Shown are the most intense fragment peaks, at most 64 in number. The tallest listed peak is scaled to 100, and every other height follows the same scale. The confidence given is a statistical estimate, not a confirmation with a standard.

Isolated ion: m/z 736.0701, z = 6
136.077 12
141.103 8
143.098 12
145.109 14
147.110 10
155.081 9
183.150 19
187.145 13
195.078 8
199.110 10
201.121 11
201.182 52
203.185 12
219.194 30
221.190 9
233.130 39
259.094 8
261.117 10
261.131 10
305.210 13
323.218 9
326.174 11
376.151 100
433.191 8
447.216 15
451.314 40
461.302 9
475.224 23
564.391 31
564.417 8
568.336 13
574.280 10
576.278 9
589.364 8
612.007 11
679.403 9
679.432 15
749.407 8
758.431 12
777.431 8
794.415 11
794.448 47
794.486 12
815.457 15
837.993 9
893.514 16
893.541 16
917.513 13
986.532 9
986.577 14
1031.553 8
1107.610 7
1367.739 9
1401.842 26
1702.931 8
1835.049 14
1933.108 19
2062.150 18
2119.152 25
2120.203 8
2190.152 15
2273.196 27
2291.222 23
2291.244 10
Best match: [iTRAQ8plex]-RQPEGPK[iTRAQ8plex]PGFMVEGATLETVTPIPYDVVN[Deamidated]DLK[iTRAQ8plex]
Confidence in the match: high
Modifications: an iTRAQ 8-plex tag on the N-terminus, an iTRAQ 8-plex tag on K7, deamidation on N29 and an iTRAQ 8-plex tag on K32
Molecular formula: C178[13C]21H320N47[15N]3O59S
Monoisotopic mass: 4410.3913 Da
Precursor error: -3.3 ppm
Explained intensity: 42%
Backbone bonds with an ion: 18 of 31
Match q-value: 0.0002
Residues whose order the peaks leave open: P3-E4, G5-K7, P8-F10, L17-I23, P24-Y25, D26-V27
Fragment matches:
m/z 136.077: Imm-Y
m/z 305.210: cleaved tag
m/z 433.191: int PGFM
m/z 451.314: y1
m/z 461.302: b1
m/z 564.391: y2
m/z 568.336: b10 3+
m/z 574.280: int PYDVV
m/z 589.364: b2
m/z 612.007: b11 3+
m/z 679.432: y3
m/z 777.431: y4-NH3
m/z 794.448: y4
m/z 815.457: b4
m/z 893.514: y5
m/z 917.513: b11 2+
m/z 1031.553: b13 2+
m/z 1107.610: y7
m/z 1367.739: y9
m/z 1401.842: b7
m/z 1933.108: b12
m/z 2062.150: b13
m/z 2119.152: b14
m/z 2190.152: b15
m/z 2273.196: b16-H2O
m/z 2291.244: b16

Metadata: Material from Arachis hypogaea was analysed. The sample: run type: fraction series; material: shell; extract: high-pH reversed-phase peptide fraction; itraq channels: mixed treatment conditions. Peptides were produced with trypsin as the protease. The instrument used was TripleTOF 5600.